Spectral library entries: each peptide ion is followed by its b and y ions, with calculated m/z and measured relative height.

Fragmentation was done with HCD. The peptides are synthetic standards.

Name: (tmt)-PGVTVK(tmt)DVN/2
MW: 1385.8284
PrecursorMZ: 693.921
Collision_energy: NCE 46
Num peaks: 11
133.061 6 y1
327.223 6 b1
384.244 93 b2
483.313 88 b3
578.361 47 b7++
584.361 100 b4
683.429 37 b5
704.414 26 y4
803.482 11 y5
904.530 21 y6
1060.620 7 y8

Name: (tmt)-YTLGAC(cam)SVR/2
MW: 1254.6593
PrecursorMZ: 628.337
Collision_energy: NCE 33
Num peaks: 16
175.119 100 y1
274.187 11 y2
361.219 9 y3
393.234 60 b1
494.281 29 b2
521.250 5 y4
592.287 6 y5
607.365 28 b3
649.309 35 y6
664.387 35 b4
735.424 37 b5
762.393 23 y7
863.440 48 y8
895.455 17 b6
982.487 28 b7
1081.555 12 b8

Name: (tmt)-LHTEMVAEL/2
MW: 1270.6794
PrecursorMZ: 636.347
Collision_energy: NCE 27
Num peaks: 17
132.102 3 y1
261.145 8 y2
332.182 9 y3
355.705 30 b4++
421.226 98 b5++
431.250 2 y4
470.760 100 b6++
480.313 5 b2
506.278 98 b7++
562.291 2 y5
570.800 87 b8++
581.361 2 b3
710.403 10 b4
841.444 17 b5
940.512 22 b6
1011.549 16 b7
1140.592 3 b8

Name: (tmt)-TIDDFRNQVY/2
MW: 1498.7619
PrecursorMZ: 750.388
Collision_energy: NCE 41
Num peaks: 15
182.081 8 y1
331.218 29 b1
444.302 14 b2
489.266 4 b6++
546.288 7 b7++
559.329 39 b3
610.317 4 b8++
674.356 100 b4
679.352 5 y5
821.424 15 b5
826.421 69 y6
941.448 19 y7
1056.474 3 y8
1091.568 1 b7
1169.559 4 y9

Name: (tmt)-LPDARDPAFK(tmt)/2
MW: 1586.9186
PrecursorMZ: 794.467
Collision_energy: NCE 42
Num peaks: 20
343.254 69 b1
376.276 35 y1
391.740 2 b5++
440.307 3 b2
449.253 4 b6++
481.785 2 y6++
517.303 46 y7++
523.344 24 y2
533.298 5 b8++
555.334 39 b3
594.381 9 y3
623.343 7 y9++
626.371 6 b4
691.434 100 y4
782.472 7 b5
806.461 9 y5
897.499 31 b6
1033.599 29 y7
1212.657 1 b9
1245.679 11 y9

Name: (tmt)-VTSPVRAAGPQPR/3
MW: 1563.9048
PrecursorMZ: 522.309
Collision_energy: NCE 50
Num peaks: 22
175.119 42 y1
249.145 2 y4++
272.172 31 y2
329.239 38 b1
400.230 2 y3
430.286 42 b2
435.274 15 b6++
470.793 4 b7++
497.283 12 y4
506.311 8 b8++
517.318 100 b3
524.804 2 y10++
534.822 42 b9++
554.305 22 y5
568.320 2 y11++
583.348 2 b10++
614.371 1 b4
618.844 2 y12++
625.342 25 y6
647.377 2 b11++
696.379 37 y7
713.440 12 b5

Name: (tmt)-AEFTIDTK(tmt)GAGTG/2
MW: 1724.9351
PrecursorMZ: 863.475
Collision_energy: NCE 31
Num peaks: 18
301.207 34 b1
430.250 59 b2
577.318 30 b3
678.366 32 b4
682.895 58 b8++
711.406 34 b9++
719.425 21 y6
746.924 66 b10++
775.435 38 b11++
791.450 22 b5
820.473 97 y7
825.959 63 b12++
906.477 100 b6
935.500 36 y8
1048.584 16 y9
1149.631 19 y10
1296.700 26 y11
1425.742 12 y12

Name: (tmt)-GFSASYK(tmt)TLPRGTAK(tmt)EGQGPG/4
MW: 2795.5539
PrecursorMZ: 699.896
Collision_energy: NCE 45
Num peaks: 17
173.092 100 y2
230.114 37 y3
287.192 36 b1
434.260 20 b2
521.292 28 b3
556.328 3 b11+++
592.329 30 b4
600.345 26 b7++
650.869 22 b8++
679.361 26 b5
692.381 6 y12++
707.411 17 b9++
842.425 11 b6
875.497 11 b19+++
901.494 8 y7
1073.579 7 y9
1130.600 6 y10

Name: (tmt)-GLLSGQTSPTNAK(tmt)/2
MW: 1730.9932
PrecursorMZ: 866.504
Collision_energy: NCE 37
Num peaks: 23
287.192 56 b1
376.276 59 y1
400.276 100 b2
447.313 37 y2
513.360 66 b3
561.356 27 y3
600.392 39 b4
657.413 22 b5
662.403 8 y4
759.456 87 y5
785.472 44 b6
846.488 33 y6
886.520 31 b7
947.536 22 y7
973.552 32 b8
1075.594 4 y8
1132.616 14 y9
1171.652 4 b10
1219.648 17 y10
1285.695 9 b11
1332.732 7 y11
1356.732 6 b12
1445.816 2 y12

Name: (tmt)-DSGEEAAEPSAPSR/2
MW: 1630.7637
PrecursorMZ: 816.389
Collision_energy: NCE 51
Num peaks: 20
175.119 54 y1
262.151 4 y2
345.197 55 b1
359.204 29 y3
430.241 13 y4
432.229 20 b2
489.251 27 b3
517.273 5 y5
614.326 47 y6
618.293 67 b4
743.368 2 y7
747.336 100 b5
814.405 3 y8
818.373 58 b6
885.442 4 y9
889.410 23 b7
1014.485 3 y10
1018.453 10 b8
1200.549 1 y12
1287.581 2 y13

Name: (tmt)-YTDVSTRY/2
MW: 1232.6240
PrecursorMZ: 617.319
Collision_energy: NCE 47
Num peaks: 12
182.081 4 y1
338.182 3 y2
393.234 13 b1
439.230 3 y3
494.281 9 b2
526.262 3 y4
609.308 100 b3
625.330 19 y5
708.377 12 b4
740.357 1 y6
795.409 6 b5
841.405 5 y7

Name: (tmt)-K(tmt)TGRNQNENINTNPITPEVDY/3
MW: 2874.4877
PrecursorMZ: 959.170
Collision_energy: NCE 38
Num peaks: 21
182.081 10 y1
297.108 14 y2
396.177 5 y3
508.324 1 b5++
525.219 1 y4
572.354 3 b6++
587.428 7 b1
622.272 22 y5
629.375 4 b7++
688.476 2 b2
693.896 14 b8++
723.320 5 y6
750.918 32 b9++
807.460 16 b10++
864.481 34 b11++
915.005 16 b12++
972.027 100 b13++
1020.553 15 b14++
1077.095 8 b15++
1127.619 4 b16++
1257.743 1 b7

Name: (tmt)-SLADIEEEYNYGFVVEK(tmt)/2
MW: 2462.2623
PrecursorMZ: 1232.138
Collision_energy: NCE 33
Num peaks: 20
317.202 21 b1
376.276 45 y1
430.286 18 b2
501.323 22 b3
505.318 36 y2
604.387 33 y3
616.350 100 b4
703.455 19 y4
729.434 24 b5
850.524 7 y5
858.477 28 b6
907.545 25 y6
987.520 23 b7
1070.608 10 y7
1116.562 29 b8
1184.651 9 y8
1279.625 5 b9
1347.715 4 y9
1393.668 12 b10
1476.757 4 y10